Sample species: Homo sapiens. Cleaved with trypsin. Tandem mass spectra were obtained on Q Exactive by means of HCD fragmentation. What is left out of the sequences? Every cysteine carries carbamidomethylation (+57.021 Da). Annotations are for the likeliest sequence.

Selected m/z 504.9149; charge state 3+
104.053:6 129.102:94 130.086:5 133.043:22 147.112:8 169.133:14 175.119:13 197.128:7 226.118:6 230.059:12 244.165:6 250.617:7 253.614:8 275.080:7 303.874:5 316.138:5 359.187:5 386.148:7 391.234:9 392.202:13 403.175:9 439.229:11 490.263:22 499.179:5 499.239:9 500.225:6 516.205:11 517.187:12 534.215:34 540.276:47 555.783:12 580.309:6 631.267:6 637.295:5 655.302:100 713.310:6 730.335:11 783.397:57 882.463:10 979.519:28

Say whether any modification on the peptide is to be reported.
No, none.

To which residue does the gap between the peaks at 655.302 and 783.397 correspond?
Gap: 128.095 | Match: lysine (K) | Residue mass: 128.095

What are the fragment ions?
{"104.053": "immonium M", "133.043": "a1", "169.133": "internal PV-CO", "175.119": "y1", "197.128": "internal PV", "275.080": "b2", "316.138": "b5++", "386.148": "b3-NH3", "392.202": "y6++", "403.175": "b3", "439.229": "y3", "490.263": "y8++", "499.239": "parent-NH3+++", "516.205": "b4-H2O", "517.187": "b4-NH3", "534.215": "b4", "540.276": "y4", "555.783": "y9++", "631.267": "b5", "637.295": "y5-H2O", "655.302": "y5", "713.310": "b6-NH3", "730.335": "b6", "783.397": "y6", "882.463": "y7", "979.519": "y8"}

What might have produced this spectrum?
{"CNKMPVKDTTYR": 0.99}

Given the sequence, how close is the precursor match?
m/z calculated: 504.9148. Resulting error: +0.3 ppm.

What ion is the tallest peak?
m/z 655.302 is identified as y5, representing the last 5 residues (DTTYR), charge 1+.

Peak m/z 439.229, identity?
Identity of m/z 439.229: y3 - the last 3 residues (TYR), charge 1+.

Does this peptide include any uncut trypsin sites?
Yes: after K3 and K7 (2 in all).